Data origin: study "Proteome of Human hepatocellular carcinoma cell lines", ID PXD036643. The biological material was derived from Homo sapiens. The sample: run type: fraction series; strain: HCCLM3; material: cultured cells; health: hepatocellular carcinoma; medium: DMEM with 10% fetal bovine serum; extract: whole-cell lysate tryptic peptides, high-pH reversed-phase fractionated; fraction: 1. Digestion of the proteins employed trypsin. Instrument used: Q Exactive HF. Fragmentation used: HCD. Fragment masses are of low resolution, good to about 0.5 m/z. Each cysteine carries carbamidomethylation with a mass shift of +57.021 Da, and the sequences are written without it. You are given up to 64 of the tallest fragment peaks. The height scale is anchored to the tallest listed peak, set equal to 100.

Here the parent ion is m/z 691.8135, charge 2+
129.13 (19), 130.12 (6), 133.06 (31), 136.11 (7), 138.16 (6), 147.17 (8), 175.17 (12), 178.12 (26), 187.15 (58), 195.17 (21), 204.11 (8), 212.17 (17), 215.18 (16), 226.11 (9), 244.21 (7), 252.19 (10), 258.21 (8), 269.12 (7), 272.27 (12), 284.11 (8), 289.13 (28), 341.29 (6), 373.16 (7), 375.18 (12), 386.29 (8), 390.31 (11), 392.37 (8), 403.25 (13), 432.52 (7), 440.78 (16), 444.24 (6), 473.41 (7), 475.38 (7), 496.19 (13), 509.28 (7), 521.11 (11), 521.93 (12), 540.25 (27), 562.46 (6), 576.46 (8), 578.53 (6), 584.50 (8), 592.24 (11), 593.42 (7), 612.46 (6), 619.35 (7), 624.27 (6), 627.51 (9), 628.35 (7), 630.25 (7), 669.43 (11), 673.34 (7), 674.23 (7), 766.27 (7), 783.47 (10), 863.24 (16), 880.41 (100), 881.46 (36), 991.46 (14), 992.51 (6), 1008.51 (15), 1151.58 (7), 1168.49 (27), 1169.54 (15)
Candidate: TLCQPNEHNNR
Estimated probability: 99%
Formula: C54H87N21O20S | Precursor error: -2.3 ppm | Source protein: Coiled-coil domain-containing protein 186 (CCDC186, Q7Z3E2) | Position in protein: 52-62 | Species: Homo sapiens | Residues whose order the peaks leave open: T1-L2
Explained peaks: {"y1": 175.17, "y2": 289.13, "y3": 403.25, "y4": 540.25, "y5": 669.43, "y6": 783.47, "y6²⁺": 392.37, "y7": 880.41, "y7²⁺": 440.78, "y8": 1008.51, "y9": 1168.49, "b2": 215.18, "b3": 375.18, "y6-NH3": 766.27, "y8-NH3": 991.46, "a2": 187.15, "a4": 475.38, "y7+i": 881.46, "y8-NH3+i": 992.51, "y9+i": 1169.54}